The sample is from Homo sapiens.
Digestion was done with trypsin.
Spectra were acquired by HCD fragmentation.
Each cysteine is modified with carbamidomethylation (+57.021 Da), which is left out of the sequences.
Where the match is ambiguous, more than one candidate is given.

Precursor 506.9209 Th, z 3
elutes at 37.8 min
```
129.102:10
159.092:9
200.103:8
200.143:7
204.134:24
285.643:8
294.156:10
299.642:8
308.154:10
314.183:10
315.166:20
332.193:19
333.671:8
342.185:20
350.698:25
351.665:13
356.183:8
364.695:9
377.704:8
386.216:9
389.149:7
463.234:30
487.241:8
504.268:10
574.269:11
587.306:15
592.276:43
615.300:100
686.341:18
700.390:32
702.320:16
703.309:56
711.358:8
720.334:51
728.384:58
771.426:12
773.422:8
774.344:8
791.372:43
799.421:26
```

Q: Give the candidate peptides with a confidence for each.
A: WRGSQLAQEMQGK
Assignment confidence: firm, 99%
Competing matches: none

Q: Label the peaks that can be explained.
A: b5 at 615.300; b6 at 728.384; y6-17 at 703.309; y6 at 720.334; y7 at 791.372; y5 at 592.276; a6 at 700.390; y4 at 463.234; b7 at 799.421; y2 at 204.134; y3-17 at 315.166; y3 at 332.193; y6-18 at 702.320; a5 at 587.306; y6-18^2 at 351.665; a7 at 771.426; y5-18 at 574.269; y3-18 at 314.183; b5^2 at 308.154; y1-18 at 129.102; b6^2 at 364.695; immonium W at 159.092; b6-17^2 at 356.183; b5-17^2 at 299.642; b4 at 487.241; AQ internal at 200.103; b6-17 at 711.358; y7-17 at 774.344; QEM internal at 389.149

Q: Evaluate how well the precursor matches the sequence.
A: That is an error of 0.0 ppm, since the calculated m/z is 506.9209.